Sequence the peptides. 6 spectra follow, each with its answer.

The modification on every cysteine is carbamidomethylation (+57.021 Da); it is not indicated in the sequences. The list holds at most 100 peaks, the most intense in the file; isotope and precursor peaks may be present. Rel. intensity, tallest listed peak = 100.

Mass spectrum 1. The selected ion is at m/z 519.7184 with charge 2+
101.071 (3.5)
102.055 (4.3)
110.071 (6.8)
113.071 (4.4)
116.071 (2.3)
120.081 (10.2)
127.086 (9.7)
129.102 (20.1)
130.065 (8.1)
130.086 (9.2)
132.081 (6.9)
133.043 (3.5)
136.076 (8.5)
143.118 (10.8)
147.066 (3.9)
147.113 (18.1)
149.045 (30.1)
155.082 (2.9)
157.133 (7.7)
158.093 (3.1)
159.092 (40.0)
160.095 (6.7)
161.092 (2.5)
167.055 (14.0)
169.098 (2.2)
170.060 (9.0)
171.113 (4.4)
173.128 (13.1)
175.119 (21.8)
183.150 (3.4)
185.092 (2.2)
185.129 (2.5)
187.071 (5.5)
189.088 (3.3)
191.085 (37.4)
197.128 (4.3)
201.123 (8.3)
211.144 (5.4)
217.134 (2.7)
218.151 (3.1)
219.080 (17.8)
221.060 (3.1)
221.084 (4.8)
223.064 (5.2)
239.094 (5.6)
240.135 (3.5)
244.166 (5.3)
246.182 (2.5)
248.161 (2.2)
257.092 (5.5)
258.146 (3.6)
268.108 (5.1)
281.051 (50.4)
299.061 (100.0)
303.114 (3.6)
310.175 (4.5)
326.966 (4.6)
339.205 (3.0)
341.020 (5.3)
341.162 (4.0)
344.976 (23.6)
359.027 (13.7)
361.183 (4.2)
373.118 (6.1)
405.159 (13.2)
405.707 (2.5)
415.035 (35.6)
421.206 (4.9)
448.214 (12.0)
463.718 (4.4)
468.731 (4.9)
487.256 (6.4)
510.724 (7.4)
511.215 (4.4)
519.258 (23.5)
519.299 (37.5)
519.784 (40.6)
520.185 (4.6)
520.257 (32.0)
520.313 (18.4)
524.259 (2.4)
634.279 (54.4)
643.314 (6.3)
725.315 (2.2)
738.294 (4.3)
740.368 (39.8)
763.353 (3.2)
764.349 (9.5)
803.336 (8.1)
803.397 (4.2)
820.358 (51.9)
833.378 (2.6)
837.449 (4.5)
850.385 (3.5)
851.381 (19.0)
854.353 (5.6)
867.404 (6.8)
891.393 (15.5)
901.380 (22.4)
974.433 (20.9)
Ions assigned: 175.12 -> y1+ | 361.18 -> y3+ | 448.21 -> y4+ | 634.28 -> y6+ | 820.36 -> y7+ | 891.39 -> y8+ | 219.08 -> b2+ | 405.16 -> b3+ | 158.09 -> y1-NH3+ | 803.34 -> y7-NH3+ | 155.08 -> b2-CH4SO+ | 341.16 -> b3-CH4SO+ | 191.09 -> a2+ | 102.06 -> immonium E | 159.09 -> immonium W | 160.10 -> immonium W iso1
Likeliest peptide: M[Oxidation]AWDASGER (prob. 0.99)
Modified residues: oxidation on M1
Chemical formula: C42H63N13O16S
Calculated monoisotopic mass: 1037.4236 Da
Mass error: -1.3 ppm
Cleavages seen: 6 of 8

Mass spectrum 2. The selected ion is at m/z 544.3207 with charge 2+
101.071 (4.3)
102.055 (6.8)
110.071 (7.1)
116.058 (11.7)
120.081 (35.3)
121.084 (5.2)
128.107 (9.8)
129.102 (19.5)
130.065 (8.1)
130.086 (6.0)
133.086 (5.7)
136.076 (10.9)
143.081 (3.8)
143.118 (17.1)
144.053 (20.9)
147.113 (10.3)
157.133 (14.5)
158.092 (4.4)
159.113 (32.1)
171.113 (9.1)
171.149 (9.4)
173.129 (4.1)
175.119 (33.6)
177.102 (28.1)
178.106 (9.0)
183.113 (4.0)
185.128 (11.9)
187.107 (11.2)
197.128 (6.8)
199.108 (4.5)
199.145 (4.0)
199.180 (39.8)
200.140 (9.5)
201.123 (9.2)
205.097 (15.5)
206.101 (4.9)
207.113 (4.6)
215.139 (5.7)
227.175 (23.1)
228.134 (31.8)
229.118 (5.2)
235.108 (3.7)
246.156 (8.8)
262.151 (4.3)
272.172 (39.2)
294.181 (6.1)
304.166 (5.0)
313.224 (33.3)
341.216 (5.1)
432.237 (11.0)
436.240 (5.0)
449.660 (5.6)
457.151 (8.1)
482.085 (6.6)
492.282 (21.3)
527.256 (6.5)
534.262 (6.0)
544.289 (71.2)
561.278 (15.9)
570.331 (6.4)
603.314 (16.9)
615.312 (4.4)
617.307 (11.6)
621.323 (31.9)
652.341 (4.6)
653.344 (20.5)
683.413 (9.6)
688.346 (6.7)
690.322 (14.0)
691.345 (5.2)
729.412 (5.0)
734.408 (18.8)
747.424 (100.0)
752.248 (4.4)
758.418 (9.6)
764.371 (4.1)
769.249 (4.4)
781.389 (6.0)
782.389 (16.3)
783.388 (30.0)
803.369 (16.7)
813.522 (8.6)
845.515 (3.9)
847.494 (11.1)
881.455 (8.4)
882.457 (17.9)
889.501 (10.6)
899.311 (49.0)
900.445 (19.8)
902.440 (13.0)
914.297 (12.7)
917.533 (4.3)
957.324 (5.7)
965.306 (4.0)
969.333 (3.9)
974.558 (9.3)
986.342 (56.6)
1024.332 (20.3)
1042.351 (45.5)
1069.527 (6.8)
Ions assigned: 147.11 -> y1+ | 436.24 -> y4+ | 747.42 -> y7+ | 917.53 -> y9+ | 974.56 -> y10+ | 171.11 -> b2+ | 228.13 -> b3+ | 341.22 -> b4+ | 129.10 -> y1-H2O+ | 130.09 -> y1-NH3+ | 729.41 -> y7-H2O+ | 143.12 -> a2+ | 200.14 -> a3+ | 313.22 -> a4+
Likeliest peptide: LGGIPTITSTK (prob. 0.99)
Modified residues: none
Chemical formula: C48H86N12O16
Calculated monoisotopic mass: 1086.6285 Da
Mass error: -1.5 ppm
Cleavages seen: 6 of 10

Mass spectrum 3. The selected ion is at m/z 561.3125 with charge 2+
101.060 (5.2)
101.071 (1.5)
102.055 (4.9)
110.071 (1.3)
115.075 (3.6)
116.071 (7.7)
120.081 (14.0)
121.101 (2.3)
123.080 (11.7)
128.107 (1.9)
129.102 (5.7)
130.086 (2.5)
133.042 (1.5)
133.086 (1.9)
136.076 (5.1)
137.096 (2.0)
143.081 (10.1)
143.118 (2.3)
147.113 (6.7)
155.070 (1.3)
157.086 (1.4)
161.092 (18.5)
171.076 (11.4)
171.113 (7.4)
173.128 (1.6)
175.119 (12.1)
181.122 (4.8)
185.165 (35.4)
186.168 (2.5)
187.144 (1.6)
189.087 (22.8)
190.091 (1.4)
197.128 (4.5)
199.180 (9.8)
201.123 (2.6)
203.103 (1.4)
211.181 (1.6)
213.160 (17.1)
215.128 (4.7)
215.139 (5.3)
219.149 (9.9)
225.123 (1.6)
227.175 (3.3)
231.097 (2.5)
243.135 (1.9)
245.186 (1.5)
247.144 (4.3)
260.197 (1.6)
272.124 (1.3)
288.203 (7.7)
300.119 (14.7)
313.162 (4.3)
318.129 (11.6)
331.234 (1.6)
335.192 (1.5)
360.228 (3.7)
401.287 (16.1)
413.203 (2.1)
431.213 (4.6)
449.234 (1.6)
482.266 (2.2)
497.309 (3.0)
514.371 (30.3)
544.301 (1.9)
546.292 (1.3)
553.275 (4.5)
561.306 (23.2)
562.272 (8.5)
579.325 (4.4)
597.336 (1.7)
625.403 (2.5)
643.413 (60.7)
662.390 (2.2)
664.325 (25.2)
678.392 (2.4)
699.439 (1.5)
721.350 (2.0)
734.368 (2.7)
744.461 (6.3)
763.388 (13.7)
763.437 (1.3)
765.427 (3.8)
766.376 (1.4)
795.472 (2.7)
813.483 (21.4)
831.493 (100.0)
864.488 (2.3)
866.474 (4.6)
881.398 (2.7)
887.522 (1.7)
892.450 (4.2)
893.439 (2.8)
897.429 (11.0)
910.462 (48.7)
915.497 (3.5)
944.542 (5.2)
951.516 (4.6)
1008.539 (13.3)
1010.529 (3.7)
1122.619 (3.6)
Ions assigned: 147.11 -> y1+ | 260.20 -> y2+ | 331.23 -> y3+ | 662.39 -> y6+ | 763.44 -> y7+ | 864.49 -> y8+ | 951.52 -> y9+ | 1008.54 -> y10+ | 171.11 -> b2+ | 129.10 -> y1-H2O+ | 130.09 -> y1-NH3+ | 699.44 -> y7-CH4SO+ | 887.52 -> y9-CH4SO+ | 944.54 -> y10-CH4SO+ | 143.12 -> a2+
Likeliest peptide: IGSTTM[Oxidation]LAAIK (prob. 0.90)
Modified residues: oxidation on M6
Chemical formula: C48H88N12O16S
Calculated monoisotopic mass: 1120.6162 Da
Mass error: -5.1 ppm
Cleavages seen: 8 of 10

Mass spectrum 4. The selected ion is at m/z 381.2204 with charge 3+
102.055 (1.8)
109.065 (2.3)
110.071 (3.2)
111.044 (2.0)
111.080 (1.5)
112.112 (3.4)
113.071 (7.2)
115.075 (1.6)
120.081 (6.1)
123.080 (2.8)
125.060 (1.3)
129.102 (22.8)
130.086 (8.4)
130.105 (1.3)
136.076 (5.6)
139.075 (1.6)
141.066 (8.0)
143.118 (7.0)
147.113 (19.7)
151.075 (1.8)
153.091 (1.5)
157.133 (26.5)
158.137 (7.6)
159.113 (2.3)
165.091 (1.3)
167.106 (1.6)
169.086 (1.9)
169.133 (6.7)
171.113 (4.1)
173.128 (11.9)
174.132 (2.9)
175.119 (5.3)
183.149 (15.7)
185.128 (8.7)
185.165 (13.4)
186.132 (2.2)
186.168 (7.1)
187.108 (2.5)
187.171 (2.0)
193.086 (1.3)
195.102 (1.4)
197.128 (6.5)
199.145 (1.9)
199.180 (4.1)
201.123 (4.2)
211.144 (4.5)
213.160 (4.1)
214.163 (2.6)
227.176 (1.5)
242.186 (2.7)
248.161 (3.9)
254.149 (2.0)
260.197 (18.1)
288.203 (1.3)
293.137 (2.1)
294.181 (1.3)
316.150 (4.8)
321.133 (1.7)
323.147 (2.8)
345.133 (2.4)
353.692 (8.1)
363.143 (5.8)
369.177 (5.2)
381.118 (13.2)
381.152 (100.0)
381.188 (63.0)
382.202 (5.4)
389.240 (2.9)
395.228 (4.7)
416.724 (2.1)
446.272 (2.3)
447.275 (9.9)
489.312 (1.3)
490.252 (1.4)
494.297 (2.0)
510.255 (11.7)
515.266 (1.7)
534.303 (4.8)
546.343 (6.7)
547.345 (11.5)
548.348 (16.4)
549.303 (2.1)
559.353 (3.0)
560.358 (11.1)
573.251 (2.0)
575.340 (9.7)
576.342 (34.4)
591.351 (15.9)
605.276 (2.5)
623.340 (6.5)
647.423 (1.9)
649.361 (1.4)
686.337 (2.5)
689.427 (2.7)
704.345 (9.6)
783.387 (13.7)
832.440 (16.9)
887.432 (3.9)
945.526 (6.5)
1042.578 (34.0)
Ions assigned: 147.11 -> y1+ | 260.20 -> y2+ | 490.25 -> y4+ | 605.28 -> y5+ | 704.35 -> y6+ | 832.44 -> y7+ | 416.72 -> y7++ | 945.53 -> y8+ | 1042.58 -> y9+ | 197.13 -> b2+ | 129.10 -> y1-H2O+ | 130.09 -> y1-NH3+ | 242.19 -> y2-H2O+ | 686.34 -> y6-H2O+ | 211.14 -> b4-NH3++ | 169.13 -> a2+ | 130.11 -> y1-H2O+ iso1
Likeliest peptide: VPIKVDDDLK (prob. 0.99)
Modified residues: none
Chemical formula: C51H88N12O17
Calculated monoisotopic mass: 1140.6390 Da
Mass error: +0.3 ppm
Cleavages seen: 8 of 9

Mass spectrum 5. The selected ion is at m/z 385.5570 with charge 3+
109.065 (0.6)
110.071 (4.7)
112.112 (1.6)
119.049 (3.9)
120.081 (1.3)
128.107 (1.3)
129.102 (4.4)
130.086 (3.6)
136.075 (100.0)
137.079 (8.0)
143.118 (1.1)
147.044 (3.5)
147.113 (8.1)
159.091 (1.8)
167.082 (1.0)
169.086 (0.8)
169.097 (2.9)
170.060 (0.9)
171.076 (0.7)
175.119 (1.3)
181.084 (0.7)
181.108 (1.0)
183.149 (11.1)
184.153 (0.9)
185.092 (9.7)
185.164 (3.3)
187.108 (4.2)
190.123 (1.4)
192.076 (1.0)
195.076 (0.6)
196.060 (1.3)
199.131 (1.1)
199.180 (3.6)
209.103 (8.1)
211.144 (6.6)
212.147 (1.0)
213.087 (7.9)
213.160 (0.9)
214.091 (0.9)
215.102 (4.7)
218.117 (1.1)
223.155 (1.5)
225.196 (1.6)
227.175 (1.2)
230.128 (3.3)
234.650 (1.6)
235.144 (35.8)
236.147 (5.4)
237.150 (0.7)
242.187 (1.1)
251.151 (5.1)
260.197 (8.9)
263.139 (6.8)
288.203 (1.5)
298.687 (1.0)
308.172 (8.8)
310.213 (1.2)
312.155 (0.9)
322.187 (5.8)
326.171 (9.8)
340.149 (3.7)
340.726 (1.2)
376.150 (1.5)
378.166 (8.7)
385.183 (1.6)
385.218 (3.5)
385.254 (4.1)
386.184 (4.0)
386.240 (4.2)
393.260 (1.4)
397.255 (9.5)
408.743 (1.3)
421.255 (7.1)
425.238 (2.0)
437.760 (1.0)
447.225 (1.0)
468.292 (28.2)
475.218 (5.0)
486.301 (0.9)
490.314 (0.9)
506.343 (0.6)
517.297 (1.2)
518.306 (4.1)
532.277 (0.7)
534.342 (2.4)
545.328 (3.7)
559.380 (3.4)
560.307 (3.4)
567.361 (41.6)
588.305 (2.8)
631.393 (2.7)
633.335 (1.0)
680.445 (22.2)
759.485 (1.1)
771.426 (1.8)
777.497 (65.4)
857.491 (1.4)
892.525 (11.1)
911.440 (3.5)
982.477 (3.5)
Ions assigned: 147.11 -> y1+ | 260.20 -> y2+ | 397.26 -> y3+ | 199.13 -> y3++ | 468.29 -> y4+ | 234.65 -> y4++ | 567.36 -> y5+ | 680.45 -> y6+ | 340.73 -> y6++ | 777.50 -> y7+ | 892.53 -> y8+ | 263.14 -> b2+ | 378.17 -> b3+ | 475.22 -> b4+ | 588.31 -> b5+ | 129.10 -> y1-H2O+ | 130.09 -> y1-NH3+ | 242.19 -> y2-H2O+ | 437.76 -> y8-H2O++ | 235.14 -> a2+ | 447.23 -> a4+ | 560.31 -> a5+ | 181.11 -> int AH-CO | 183.15 -> int PL-CO | 185.09 -> int DP-CO | 185.16 -> int LV-CO | 187.11 -> int VD-CO | 209.10 -> int AH | 211.14 -> int PL | 213.09 -> int DP | 213.16 -> int LV | 215.10 -> int VD | 223.16 -> int HL-CO | 251.15 -> int HL | 308.17 -> int VAH | 310.21 -> int PLV | 312.16 -> int VDP | 322.19 -> int AHL | 326.17 -> int DPL | 421.26 -> int LVAH | 425.24 -> int VDPL | 518.31 -> int PLVAH | 631.39 -> int PLVAHL | 110.07 -> immonium H | 136.08 -> immonium Y | 137.08 -> immonium Y iso1 | 184.15 -> int PL-CO iso1 | 212.15 -> int PL iso1 | 214.09 -> int DP iso1 | 236.15 -> a2+ iso1 | 237.15 -> a2+ iso2
Likeliest peptide: YVDPLVAHLK (prob. 0.99)
Modified residues: none
Chemical formula: C55H87N13O14
Calculated monoisotopic mass: 1153.6495 Da
Mass error: -0.3 ppm
Cleavages seen: 8 of 9

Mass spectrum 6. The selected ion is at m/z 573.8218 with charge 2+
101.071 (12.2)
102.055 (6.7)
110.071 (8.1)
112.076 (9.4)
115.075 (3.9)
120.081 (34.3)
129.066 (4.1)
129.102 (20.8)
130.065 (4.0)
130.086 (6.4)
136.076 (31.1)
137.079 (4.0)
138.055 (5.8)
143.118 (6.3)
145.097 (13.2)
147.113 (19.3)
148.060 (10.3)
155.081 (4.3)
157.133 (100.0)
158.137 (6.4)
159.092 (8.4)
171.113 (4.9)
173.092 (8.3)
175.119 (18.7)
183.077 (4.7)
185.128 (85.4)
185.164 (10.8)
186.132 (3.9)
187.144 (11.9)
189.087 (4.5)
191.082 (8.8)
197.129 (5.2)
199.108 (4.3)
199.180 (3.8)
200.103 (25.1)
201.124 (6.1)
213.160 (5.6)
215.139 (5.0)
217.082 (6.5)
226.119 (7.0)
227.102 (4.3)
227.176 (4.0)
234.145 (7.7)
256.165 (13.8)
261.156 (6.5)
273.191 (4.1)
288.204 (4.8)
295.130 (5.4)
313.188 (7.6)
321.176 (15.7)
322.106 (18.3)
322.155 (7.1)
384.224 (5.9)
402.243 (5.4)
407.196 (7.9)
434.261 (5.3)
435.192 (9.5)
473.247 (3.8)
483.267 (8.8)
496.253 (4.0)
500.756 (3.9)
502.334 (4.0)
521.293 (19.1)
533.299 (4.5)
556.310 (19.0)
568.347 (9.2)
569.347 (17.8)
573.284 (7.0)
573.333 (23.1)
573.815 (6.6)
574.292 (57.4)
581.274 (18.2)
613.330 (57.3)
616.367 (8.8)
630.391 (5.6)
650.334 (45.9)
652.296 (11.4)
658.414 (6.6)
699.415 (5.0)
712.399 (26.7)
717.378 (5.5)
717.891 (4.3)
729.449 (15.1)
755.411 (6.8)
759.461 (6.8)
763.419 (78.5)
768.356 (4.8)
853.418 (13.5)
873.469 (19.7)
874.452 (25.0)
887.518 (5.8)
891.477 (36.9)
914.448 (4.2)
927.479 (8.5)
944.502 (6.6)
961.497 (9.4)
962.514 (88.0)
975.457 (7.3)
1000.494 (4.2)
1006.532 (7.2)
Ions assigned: 147.11 -> y1+ | 234.15 -> y2+ | 321.18 -> y3+ | 434.26 -> y4+ | 521.29 -> y5+ | 650.33 -> y6+ | 763.42 -> y7+ | 891.48 -> y8+ | 962.51 -> y9+ | 185.13 -> b2+ | 256.17 -> b3+ | 384.22 -> b4+ | 129.10 -> y1-H2O+ | 130.09 -> y1-NH3+ | 873.47 -> y8-H2O+ | 874.45 -> y8-NH3+ | 944.50 -> y9-H2O+ | 473.25 -> y9-NH3++ | 157.13 -> a2+ | 189.09 -> int ES-CO | 200.10 -> int AQ | 201.12 -> int SL | 217.08 -> int ES | 313.19 -> int LAQ | 101.07 -> immonium Q | 102.06 -> immonium E | 158.14 -> a2+ iso1 | 186.13 -> b2+ iso1
Likeliest peptide: ALAQLESLSSK (prob. 0.99)
Modified residues: none
Chemical formula: C49H87N13O18
Calculated monoisotopic mass: 1145.6292 Da
Mass error: -0.1 ppm
Cleavages seen: 9 of 10

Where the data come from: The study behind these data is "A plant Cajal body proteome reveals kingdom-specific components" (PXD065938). Sample species: Nicotiana benthamiana. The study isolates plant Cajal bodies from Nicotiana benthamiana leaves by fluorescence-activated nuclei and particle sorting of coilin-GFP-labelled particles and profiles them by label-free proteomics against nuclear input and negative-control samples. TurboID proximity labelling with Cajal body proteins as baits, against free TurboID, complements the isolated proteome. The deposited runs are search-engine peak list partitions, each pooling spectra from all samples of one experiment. Protein digestion was performed with trypsin. These are deconvoluted peaks, so an ion of higher charge, the precursor included, can appear at its 1+ m/z.